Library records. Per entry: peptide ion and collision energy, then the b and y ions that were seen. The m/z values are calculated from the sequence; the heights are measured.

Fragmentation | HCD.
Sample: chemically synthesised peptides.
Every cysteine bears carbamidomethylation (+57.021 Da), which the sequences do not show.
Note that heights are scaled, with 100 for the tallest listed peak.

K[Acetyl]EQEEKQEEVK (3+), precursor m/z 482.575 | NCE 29
147.113,72 y1
246.181,100 y2
300.155,60 b2
316.666,3 y5^2
375.224,13 y3
380.714,20 y6^2
428.214,27 b3
445.235,29 y7^2
471.730,8 b7^2
504.266,28 y4
509.756,15 y8^2
536.251,18 b8^2
557.257,32 b4
573.786,59 y9^2
600.773,32 b9^2
632.325,49 y5
638.307,89 y10^2
686.299,24 b5
760.420,15 y6
814.394,6 b6
889.463,10 y7
1018.505,7 y8
1071.495,6 b8
1200.538,7 b9

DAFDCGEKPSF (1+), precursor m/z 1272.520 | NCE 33
187.071,33 b2
253.118,9 y2
334.140,51 b3
350.171,65 y3
449.167,70 b4
478.266,100 y4
607.309,10 y5
609.197,56 b5
664.330,18 y6
666.219,40 b6
795.261,51 b7
824.361,36 y7
923.356,11 b8
939.388,8 y8
1020.409,18 b9
1086.456,4 y9
1107.441,6 b10
1157.493,9 y10

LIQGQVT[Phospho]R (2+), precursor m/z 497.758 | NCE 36
175.119,100 y1
227.175,78 b2
355.234,9 b3
356.133,8 y2
455.201,5 y3
640.281,69 y5
768.340,8 y6
881.424,4 y7

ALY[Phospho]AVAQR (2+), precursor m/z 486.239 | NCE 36
175.119,40 y1
185.128,37 b2
303.178,18 y2
374.215,64 y3
428.158,49 b3
450.721,11 y7^2
473.283,40 y4
499.195,10 b4
544.320,87 y5
598.264,1 b5
787.350,100 y6
900.434,4 y7

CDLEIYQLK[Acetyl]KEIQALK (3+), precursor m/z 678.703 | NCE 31
147.113,23 y1
260.197,15 y2
276.065,72 b2
331.234,10 y3
389.149,36 b3
459.293,6 y4
500.314,5 y8^2
518.192,19 b4
556.856,12 y9^2
572.377,7 y5
620.885,6 y10^2
701.419,21 y6
702.417,81 y11^2
758.958,76 y12^2
823.480,100 y13^2
829.514,25 y7
880.022,93 y14^2
937.535,34 y15^2
999.620,23 y8
1112.704,20 y9
1240.762,11 y10
1403.826,5 y11

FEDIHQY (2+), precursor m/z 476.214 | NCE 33
182.081,40 y1
277.118,42 b2
310.140,25 y2
392.145,18 b3
447.199,100 y3
560.283,31 y4
642.288,7 b5
675.310,76 y5
770.347,4 b6
804.352,58 y6

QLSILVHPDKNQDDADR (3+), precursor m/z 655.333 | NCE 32
175.119,41 y1
242.150,18 b2
290.146,2 y2
329.182,8 b3
360.151,1 y6^2
361.183,33 y3
476.210,30 y4
481.220,15 y8^2
538.734,8 y9^2
587.260,100 y10^2
591.237,19 y5
655.790,74 y11^2
705.324,20 y12^2
719.295,18 y6
761.866,46 y13^2
818.408,20 y14^2
833.338,25 y7
861.924,97 y15^2
918.466,11 y16^2
961.433,22 y8
1076.460,14 y9
1173.513,90 y10
1310.572,11 y11
1409.640,2 y12

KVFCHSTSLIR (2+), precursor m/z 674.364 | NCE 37
175.119,59 y1
228.171,8 b2
288.203,7 y2
375.239,5 b3
407.233,41 y7^2
487.248,27 y8^2
488.319,13 y4
535.270,4 b4
560.782,27 y9^2
589.367,35 y5
610.316,13 y10^2
676.399,100 y6
813.458,97 y7
973.488,84 y8
1120.557,83 y9
1219.625,27 y10

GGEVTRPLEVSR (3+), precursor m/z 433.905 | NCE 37
115.050,33 b2
175.119,27 y1
244.093,20 b3
262.151,11 y2
350.703,12 y6^2
361.219,26 y3
428.754,15 y7^2
479.277,97 y8^2
490.262,23 y4
528.812,100 y9^2
593.333,20 y10^2
600.310,2 b6
603.346,11 y5
621.844,2 y11^2
700.399,76 y6

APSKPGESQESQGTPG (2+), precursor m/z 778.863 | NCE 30
169.097,59 b2
173.092,100 y2
256.129,39 b3
274.140,5 y3
384.224,10 b4
481.277,16 b5
506.241,5 b10^2
613.786,6 b12^2
642.297,9 b13^2
651.302,4 y13^2
667.341,5 b7
675.294,8 y7
692.821,17 b14^2
743.344,3 y15^2
882.432,3 b9
1011.474,7 b10
1098.506,10 b11
1173.502,6 y12
1226.565,8 b12
1283.586,7 b13
1301.597,13 y13
1384.634,42 b14

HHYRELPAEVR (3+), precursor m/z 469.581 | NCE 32
175.119,14 y1
274.187,43 y2
275.125,15 b2
286.164,11 y5^2
297.648,3 b4^2
362.170,12 b5^2
403.230,4 y3
418.712,9 b6^2
467.238,3 b7^2
474.267,8 y4
485.277,3 y8^2
502.757,6 b8^2
566.809,52 y9^2
571.320,36 y5
635.339,100 y10^2
684.404,5 y6
723.332,2 b5
813.446,5 y7
836.416,4 b6